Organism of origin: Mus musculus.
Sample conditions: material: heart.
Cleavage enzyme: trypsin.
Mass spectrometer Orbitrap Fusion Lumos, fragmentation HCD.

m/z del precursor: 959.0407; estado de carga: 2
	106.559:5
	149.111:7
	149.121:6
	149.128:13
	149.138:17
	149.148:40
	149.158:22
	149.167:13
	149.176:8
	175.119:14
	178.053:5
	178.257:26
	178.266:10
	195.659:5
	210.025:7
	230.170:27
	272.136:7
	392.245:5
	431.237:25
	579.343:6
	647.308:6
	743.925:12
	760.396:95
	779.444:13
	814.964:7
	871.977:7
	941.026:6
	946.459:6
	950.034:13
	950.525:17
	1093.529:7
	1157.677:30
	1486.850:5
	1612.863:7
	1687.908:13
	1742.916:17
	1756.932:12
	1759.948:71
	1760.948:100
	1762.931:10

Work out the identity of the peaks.
175.12: y(1)
431.24: y(4)
647.31: y(6)
760.40: y(7)
946.46: y(9)
1093.53: y(10)
392.25: b(1)
1157.68: b(5)
1486.85: b(8)
743.93: b(8)^2
779.44: b(9)^2
814.96: b(10)^2
871.98: b(11)^2
272.14: y(2)-17
950.03: precursor-18^2
950.53: precursor-17^2

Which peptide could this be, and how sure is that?
1. [TMTpro]-SK[TMTpro]FADLSEAANR (confidence 0.99)

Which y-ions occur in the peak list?
y1, y4, y6, y7, y9 and y10.

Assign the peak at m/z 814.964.
The peak at m/z 814.964 comes from b(10)^2, that is, the first 10 residues (SKFADLSEAA), charge 2+.

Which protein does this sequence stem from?
Vimentin (Vim, P20152), residues 293 to 304.